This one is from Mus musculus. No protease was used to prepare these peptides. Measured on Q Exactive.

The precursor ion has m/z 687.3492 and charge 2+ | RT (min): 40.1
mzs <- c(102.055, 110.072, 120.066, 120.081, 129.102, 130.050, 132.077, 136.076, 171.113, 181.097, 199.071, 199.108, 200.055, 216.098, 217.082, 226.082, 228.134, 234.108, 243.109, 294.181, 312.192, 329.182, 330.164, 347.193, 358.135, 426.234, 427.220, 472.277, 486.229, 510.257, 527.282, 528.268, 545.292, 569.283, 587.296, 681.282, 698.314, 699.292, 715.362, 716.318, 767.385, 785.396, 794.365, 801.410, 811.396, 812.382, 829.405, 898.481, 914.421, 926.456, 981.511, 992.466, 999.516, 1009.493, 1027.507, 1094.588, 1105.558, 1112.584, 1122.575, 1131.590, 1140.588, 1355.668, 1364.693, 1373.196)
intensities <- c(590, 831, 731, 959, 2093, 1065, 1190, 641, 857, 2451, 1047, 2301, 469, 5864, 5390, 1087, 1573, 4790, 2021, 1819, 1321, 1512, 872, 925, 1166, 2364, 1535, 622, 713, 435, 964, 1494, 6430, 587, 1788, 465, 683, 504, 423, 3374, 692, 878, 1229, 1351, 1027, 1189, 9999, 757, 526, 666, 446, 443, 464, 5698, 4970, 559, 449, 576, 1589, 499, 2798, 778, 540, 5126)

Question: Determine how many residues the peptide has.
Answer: Peptide length = 12 residues.

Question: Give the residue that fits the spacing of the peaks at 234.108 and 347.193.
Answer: Peak-to-peak difference 113.085; matches leucine or isoleucine (L/I), residue mass 113.084.

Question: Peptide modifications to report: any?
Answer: Modifications to report: none.

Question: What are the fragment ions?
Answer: 829.405 (b_7) | 545.292 (y_5) | 216.098 (y_2-H2O) | 1009.493 (b_9-H2O) | 217.082 (y_2-NH3) | 1027.507 (b_9) | 234.108 (y_2) | 716.318 (b_6) | 1140.588 (b_10) | 181.097 (internal PT-H2O) | 426.234 (internal PTIN) | 199.108 (internal PT) | 243.109 (b_2) | 294.181 (internal IPT-H2O) | 1122.575 (b_10-H2O) | 228.134 (internal IN) | 329.182 (y_3-H2O) | 528.268 (y_5-NH3) | 801.410 (a_7) | 312.192 (internal IPT) | 812.382 (b_7-NH3) | 358.135 (b_3) | 226.082 (b_2-NH3) | 811.396 (b_7-H2O) | 527.282 (y_5-H2O) | 347.193 (y_3) | 330.164 (y_3-NH3) | 171.113 (internal PT-CO) | 120.066 (y_1) | 486.229 (b_4) | 698.314 (b_6-H2O) | 926.456 (b_8) | 472.277 (internal KTEI) | 102.055 (y_1-H2O) | 699.292 (b_6-NH3) | 1131.590 (y_10) | 999.516 (a_9)

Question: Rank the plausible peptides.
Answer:
  NQDKTEIPTINT: 0.99